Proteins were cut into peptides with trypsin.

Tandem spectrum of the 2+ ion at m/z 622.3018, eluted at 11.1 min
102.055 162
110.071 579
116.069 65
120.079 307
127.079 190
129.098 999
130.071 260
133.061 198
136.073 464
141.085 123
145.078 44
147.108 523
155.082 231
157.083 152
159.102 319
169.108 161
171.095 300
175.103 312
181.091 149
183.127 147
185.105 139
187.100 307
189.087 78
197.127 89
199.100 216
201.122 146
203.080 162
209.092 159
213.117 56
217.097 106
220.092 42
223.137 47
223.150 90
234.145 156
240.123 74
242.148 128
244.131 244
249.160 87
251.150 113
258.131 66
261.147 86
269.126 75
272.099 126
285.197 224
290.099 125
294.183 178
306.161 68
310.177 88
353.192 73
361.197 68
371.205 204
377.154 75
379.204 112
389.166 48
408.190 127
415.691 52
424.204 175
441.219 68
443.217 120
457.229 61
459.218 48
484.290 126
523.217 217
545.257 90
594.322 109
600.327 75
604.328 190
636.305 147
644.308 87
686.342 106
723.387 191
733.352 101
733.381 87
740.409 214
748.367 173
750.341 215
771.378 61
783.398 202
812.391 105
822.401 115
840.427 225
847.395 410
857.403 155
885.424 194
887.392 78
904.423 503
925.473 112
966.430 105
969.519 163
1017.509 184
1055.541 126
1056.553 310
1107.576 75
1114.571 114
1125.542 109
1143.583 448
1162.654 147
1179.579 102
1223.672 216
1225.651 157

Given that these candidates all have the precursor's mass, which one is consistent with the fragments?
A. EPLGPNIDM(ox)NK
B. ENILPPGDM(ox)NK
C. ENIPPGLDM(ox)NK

Option A, EPLGPNIDM(ox)NK.

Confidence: 99%
Peak assignments: 408.190 (y3), 523.217 (y4), 636.305 (y5), 750.341 (y6), 847.395 (y7), 424.204 (y7++), 904.423 (y8), 1017.509 (y9), 1114.571 (y10), 244.131 (y2-NH3), 783.398 (y7-CH4SO), 415.691 (y7-NH3++), 840.427 (y8-CH4SO), 887.392 (y8-NH3), 209.092 (b2-H2O), 379.204 (b4-H2O), 966.430 (b9-NH3), 102.055 (a1)